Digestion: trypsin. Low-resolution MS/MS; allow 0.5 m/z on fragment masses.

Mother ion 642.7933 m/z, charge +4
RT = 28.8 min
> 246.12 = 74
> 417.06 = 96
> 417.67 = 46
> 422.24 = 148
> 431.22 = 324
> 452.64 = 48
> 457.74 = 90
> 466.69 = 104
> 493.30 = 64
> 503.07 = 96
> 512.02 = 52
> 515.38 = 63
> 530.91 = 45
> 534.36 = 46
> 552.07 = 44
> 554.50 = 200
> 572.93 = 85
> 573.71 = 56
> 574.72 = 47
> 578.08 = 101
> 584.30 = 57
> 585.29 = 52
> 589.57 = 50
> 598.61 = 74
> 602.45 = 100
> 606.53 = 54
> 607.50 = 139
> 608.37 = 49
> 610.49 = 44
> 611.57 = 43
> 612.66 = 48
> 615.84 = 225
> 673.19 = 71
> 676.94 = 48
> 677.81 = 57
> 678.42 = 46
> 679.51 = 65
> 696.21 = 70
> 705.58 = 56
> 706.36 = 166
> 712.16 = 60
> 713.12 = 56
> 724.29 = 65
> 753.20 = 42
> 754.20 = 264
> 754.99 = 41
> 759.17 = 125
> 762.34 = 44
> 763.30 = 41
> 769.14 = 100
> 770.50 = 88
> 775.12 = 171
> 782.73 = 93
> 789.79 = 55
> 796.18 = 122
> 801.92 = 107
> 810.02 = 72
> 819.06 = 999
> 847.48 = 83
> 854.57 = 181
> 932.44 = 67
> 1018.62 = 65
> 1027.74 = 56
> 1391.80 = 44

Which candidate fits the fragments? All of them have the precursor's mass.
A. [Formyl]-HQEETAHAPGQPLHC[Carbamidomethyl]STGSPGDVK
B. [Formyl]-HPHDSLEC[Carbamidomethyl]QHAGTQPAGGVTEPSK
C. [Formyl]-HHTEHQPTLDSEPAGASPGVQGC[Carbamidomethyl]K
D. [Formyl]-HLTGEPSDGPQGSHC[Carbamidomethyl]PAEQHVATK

A
Counting the matched b and y ions gives 24 for A, 10 for B, 11 for C and 5 for D.

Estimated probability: 0.85
Ions assigned: 246.12 (y2) | 431.22 (b7(2+)) | 466.69 (b8(2+)) | 552.07 (b4) | 572.93 (y11(2+)) | 584.30 (y6-H2O) | 602.45 (y6) | 615.84 (y18(3+)) | 677.81 (y13(2+)) | 706.36 (b6-H2O) | 724.29 (b6) | 759.17 (y22(3+)) | 770.50 (y15(2+)) | 775.12 (b22(3+)) | 801.92 (y23(3+)) | 819.06 (y16(2+)) | 847.48 (y9) | 854.57 (y17(2+)) | 932.44 (b8) | 1027.74 (b19(2+))